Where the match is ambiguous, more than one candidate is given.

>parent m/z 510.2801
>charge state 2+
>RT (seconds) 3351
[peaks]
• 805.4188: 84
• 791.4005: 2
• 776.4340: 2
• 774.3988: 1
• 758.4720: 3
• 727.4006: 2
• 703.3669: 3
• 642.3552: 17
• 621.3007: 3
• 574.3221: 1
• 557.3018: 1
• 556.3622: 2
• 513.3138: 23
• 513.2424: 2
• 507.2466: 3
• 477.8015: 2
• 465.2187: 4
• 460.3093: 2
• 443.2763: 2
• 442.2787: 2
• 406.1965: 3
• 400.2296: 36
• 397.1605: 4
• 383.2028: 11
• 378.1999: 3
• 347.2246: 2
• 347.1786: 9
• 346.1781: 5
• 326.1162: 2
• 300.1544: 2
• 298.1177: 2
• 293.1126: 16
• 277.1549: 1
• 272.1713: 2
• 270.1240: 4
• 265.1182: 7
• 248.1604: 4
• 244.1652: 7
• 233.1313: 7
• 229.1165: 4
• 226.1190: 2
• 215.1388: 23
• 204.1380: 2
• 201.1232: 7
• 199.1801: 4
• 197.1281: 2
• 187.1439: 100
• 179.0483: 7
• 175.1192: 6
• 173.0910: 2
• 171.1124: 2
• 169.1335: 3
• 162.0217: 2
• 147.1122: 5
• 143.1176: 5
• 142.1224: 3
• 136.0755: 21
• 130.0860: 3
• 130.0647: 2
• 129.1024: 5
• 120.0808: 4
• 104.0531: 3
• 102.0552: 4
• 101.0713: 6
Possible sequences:
1. TIYEIPGAR | 99%
Intensity explained: 71%; Bond coverage: 6 of 8; From protein: Aminotransferase class I/classII large domain-containing protein (AXG93_4472s1000, A0A176VK80); Location: 299-307; Taxon: Marchantia polymorpha; Residues the ladder does not order: T1-I2, P6-G7
Interpreted peaks: 187.14 a2, 805.42 y7, 400.23 y4, 215.14 b2, 513.31 y5, 136.08 Imm-Y, 642.36 y6, 293.11 int. YE, 383.20 y4-17, 265.12 int. YE-28, 175.12 y1, 102.06 Imm-E, 378.20 b3, 507.25 b4, 406.20 int. IYE, 197.13 b2-18, 226.12 int. PGA, 277.15 int. IY, 774.40 b7

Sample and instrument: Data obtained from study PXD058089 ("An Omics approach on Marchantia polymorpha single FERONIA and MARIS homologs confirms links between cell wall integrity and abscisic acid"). The sample originates from Marchantia polymorpha. Conditions of this sample: run type: fraction series; material: thallus with rhizoids; pooled conditions: Tak-1, Tak-2, Mpfer-1, Mpmri-1; extract: strong cation exchange fractionation; fraction: SCX fraction 5. Protease for the digest: trypsin. These are HCD spectra acquired on Q Exactive Plus.